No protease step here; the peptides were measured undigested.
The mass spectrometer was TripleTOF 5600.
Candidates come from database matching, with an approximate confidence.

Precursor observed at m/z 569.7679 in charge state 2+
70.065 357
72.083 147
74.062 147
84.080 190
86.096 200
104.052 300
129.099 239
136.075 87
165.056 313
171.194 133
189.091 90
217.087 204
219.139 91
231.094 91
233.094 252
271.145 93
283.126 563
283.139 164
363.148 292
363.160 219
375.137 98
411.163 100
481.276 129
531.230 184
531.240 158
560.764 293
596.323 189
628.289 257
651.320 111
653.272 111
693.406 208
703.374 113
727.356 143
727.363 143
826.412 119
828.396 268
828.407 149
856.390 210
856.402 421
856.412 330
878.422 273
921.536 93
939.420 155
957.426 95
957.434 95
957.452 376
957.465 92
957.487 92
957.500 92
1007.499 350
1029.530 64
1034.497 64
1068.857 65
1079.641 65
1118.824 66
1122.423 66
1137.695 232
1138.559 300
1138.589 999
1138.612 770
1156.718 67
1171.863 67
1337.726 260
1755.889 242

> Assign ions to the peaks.
* 283.126 = y2
* 878.422 = y7
* 1007.499 = y8
* 375.137 = b3
* 531.230 = b4
* 628.289 = b5
* 727.356 = b6
* 856.402 = b7
* 957.452 = b8
* 939.420 = b8-H2O
* 233.094 = a2
* 828.407 = a7
* 560.764 = prec-H2O++
* 70.065 = imm. P
* 72.083 = imm. V
* 104.052 = imm. M
* 136.075 = imm. Y

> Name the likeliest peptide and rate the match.
MENRPVETY, confident, 99%

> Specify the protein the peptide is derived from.
Serine/threonine-protein phosphatase 2A 55 kDa regulatory subunit B alpha isoform (PPP2R2A, P63151), residues 315 to 323.